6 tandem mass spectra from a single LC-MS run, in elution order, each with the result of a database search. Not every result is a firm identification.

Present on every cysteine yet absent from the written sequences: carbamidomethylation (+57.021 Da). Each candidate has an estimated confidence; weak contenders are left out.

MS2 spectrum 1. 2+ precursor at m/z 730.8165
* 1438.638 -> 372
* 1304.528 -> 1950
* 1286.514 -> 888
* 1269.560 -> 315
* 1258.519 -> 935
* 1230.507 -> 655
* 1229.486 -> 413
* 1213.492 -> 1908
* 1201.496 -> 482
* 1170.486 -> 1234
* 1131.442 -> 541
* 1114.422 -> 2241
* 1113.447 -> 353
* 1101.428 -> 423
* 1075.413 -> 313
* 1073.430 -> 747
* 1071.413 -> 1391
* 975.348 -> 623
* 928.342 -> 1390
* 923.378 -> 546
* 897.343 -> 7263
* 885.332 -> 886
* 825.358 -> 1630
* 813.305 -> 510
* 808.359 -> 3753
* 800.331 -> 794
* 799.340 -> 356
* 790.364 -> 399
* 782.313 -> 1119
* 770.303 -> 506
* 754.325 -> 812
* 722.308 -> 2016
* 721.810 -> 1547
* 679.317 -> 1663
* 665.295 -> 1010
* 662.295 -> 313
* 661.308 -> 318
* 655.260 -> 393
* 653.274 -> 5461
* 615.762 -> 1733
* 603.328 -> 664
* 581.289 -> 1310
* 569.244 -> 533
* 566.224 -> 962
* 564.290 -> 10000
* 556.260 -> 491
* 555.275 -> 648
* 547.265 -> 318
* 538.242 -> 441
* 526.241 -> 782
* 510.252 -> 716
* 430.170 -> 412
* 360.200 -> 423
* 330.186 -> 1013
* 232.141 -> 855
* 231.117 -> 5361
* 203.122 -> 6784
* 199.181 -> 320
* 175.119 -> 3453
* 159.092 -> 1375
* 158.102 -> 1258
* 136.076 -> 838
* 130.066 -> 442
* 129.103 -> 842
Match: not identified

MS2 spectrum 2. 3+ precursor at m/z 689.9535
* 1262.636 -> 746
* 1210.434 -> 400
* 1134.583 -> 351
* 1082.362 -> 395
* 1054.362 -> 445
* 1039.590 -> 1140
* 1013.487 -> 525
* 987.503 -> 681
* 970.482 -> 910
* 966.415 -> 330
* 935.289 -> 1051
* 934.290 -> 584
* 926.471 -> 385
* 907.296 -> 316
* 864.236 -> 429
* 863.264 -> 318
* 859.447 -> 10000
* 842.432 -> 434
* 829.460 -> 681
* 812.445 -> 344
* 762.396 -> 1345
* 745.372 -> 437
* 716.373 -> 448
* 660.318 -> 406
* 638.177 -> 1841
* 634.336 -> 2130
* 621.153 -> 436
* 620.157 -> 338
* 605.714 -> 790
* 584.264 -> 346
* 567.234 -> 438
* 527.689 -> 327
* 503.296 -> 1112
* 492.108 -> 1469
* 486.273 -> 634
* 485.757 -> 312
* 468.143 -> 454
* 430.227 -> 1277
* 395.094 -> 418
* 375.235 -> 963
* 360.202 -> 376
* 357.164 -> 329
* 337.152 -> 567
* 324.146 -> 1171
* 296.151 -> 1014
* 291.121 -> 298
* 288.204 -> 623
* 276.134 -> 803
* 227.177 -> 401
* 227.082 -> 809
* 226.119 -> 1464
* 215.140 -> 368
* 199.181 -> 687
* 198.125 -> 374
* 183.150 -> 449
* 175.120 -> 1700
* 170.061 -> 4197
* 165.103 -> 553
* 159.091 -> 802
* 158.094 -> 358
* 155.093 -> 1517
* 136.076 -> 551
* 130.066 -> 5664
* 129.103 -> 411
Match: HWNEWGAFQPQMQSLR plus an iron(III) ion in place of three protons (+52.911 Da), site not determined
ID confidence: 90%
Taxon: Homo sapiens
Matched peaks: 158.094 (y1-NH3), 159.091 (W immonium), 175.120 (y1), 198.125 (internal QP-CO), 226.119 (internal QP), 276.134 (internal FQ), 288.204 (y2), 296.151 (a2), 324.146 (b2), 375.235 (y3), 430.227 (y7²⁺), 486.273 (y4-NH3), 503.296 (y4), 634.336 (y5), 745.372 (y6-NH3), 762.396 (y6), 859.447 (y7), 934.290 (b7), 970.482 (y8-NH3), 987.503 (y8), 1134.583 (y9), 1262.636 (y11)

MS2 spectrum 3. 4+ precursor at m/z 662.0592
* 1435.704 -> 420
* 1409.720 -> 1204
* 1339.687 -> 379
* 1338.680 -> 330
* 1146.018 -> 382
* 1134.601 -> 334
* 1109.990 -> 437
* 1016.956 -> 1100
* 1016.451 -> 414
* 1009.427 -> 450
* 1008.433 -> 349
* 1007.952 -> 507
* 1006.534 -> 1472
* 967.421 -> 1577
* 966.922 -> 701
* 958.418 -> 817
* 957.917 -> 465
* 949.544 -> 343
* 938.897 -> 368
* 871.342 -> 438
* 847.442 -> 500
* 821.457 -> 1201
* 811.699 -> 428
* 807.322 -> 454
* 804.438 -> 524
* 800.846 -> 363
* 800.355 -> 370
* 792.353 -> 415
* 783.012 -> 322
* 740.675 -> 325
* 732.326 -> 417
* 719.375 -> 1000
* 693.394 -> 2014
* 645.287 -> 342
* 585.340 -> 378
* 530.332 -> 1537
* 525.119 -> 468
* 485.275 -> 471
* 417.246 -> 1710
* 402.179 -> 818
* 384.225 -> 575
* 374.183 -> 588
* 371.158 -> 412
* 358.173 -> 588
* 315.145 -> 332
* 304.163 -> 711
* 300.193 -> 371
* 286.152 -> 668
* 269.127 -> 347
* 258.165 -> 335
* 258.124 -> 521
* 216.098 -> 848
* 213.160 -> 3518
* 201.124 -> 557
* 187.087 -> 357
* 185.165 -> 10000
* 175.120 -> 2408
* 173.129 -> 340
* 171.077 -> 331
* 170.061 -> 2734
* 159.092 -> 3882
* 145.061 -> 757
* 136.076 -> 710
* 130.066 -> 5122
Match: VLSGAWVGFEHAGFQGQQYILER and an iron(III) ion in place of three protons (+52.911 Da), position not fixed by the fragments
ID confidence: 90%
Taxon: Homo sapiens
Matched peaks: 136.076 (Y immonium), 145.061 (internal SG), 159.092 (W immonium), 173.129 (internal LS-CO), 175.120 (y1), 185.165 (a2), 201.124 (internal LS), 213.160 (b2), 216.098 (internal SGA), 258.124 (internal AW), 286.152 (y2-H2O), 300.193 (b3), 304.163 (y2), 315.145 (internal GAW), 402.179 (internal SGAW), 417.246 (y3), 530.332 (y4), 693.394 (y5), 811.699 (y21³⁺), 821.457 (y6), 957.917 (y16-H2O²⁺), 958.418 (y16-H2O²⁺ iso1), 966.922 (y16²⁺), 967.421 (y16²⁺ iso1), 1006.534 (y8), 1016.451 (y17²⁺), 1134.601 (y9), 1338.680 (y11), 1339.687 (y11 iso1), 1409.720 (y12)

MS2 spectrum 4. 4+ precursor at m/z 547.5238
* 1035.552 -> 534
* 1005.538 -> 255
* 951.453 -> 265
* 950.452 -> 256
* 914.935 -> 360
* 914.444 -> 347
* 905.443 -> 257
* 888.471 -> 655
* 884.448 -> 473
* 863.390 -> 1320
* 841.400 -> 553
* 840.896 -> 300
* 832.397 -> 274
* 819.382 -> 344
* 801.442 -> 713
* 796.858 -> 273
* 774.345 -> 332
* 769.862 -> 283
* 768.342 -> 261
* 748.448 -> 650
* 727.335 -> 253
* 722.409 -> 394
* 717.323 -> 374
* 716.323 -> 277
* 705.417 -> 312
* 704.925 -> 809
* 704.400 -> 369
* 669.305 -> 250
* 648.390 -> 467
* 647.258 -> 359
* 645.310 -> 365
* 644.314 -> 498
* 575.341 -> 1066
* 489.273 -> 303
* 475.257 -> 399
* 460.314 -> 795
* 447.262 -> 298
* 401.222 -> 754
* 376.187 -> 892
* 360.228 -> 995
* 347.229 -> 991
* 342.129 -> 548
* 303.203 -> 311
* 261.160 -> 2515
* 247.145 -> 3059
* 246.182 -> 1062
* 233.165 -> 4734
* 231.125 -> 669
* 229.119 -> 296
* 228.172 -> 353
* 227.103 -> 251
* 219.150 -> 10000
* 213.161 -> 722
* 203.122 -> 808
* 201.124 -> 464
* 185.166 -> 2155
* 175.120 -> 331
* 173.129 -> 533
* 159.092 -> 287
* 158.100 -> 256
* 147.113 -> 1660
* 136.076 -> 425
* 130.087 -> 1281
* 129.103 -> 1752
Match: FVIFLDVKHFSPEDLTVK + an iron(III) ion in place of three protons (+52.911 Da) (site open)
ID confidence: 90%
Taxon: Homo sapiens
Matched peaks: 129.103 (y1-H2O), 130.087 (y1-NH3), 147.113 (y1), 173.129 (internal TV-CO), 185.166 (internal VI-CO), 201.124 (internal TV), 213.161 (internal VI), 219.150 (a2), 227.103 (internal PE), 228.172 (y2-H2O), 229.119 (internal DL), 233.165 (internal IF-CO), 246.182 (y2), 247.145 (b2), 261.160 (internal IF), 342.129 (internal PED), 347.229 (y3), 360.228 (b3), 401.222 (y7²⁺), 460.314 (y4), 575.341 (y5), 801.442 (y7), 840.896 (y14²⁺), 841.400 (y14²⁺ iso1), 888.471 (y8)

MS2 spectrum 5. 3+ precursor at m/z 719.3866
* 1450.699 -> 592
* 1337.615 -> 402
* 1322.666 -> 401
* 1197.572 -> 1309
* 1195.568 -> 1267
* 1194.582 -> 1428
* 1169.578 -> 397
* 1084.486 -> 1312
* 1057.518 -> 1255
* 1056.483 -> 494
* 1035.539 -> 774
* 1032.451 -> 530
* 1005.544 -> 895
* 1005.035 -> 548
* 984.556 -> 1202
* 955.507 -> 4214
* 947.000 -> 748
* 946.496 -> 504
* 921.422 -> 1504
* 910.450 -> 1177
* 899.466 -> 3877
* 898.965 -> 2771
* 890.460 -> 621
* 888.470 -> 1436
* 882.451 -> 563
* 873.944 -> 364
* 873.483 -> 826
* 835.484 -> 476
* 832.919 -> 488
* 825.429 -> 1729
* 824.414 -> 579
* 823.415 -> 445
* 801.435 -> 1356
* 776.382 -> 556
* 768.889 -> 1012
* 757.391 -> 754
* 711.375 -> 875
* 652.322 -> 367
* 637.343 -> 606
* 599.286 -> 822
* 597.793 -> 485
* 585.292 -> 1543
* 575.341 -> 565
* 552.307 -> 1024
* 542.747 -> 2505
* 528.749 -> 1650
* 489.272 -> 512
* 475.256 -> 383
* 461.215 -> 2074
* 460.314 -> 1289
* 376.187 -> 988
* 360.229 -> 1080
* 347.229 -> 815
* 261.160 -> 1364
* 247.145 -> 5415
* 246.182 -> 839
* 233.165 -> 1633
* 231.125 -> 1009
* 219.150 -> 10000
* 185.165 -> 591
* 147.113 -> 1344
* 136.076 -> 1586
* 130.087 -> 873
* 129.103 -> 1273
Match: no reliable match

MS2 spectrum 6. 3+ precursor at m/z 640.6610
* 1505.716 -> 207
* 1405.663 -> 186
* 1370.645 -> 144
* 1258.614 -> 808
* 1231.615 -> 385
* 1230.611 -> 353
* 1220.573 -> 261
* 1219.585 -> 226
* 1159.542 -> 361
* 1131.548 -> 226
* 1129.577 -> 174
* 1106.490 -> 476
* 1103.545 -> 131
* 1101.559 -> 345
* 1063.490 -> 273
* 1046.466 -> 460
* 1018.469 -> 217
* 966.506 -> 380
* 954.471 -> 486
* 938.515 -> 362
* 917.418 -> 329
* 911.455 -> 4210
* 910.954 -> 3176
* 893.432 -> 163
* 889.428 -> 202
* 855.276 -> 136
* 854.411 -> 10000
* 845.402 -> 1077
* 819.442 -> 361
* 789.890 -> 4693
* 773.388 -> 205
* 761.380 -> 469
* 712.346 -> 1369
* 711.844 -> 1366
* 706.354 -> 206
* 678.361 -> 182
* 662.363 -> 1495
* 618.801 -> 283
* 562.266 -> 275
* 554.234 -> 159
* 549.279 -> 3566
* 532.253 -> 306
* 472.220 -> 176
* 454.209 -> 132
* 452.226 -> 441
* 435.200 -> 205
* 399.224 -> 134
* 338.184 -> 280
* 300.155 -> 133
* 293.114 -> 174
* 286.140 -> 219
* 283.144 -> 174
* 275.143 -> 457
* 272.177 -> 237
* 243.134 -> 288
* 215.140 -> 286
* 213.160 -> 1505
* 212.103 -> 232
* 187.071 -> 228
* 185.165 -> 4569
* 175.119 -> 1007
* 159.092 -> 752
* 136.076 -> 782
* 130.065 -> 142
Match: unidentified

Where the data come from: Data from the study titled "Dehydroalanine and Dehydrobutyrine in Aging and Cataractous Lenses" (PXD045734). The sample originates from Homo sapiens. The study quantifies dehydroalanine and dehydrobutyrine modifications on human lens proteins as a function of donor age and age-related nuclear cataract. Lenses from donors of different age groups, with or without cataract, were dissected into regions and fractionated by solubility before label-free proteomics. The protease here was trypsin. Precursors were fragmented using HCD; instrument: Q Exactive.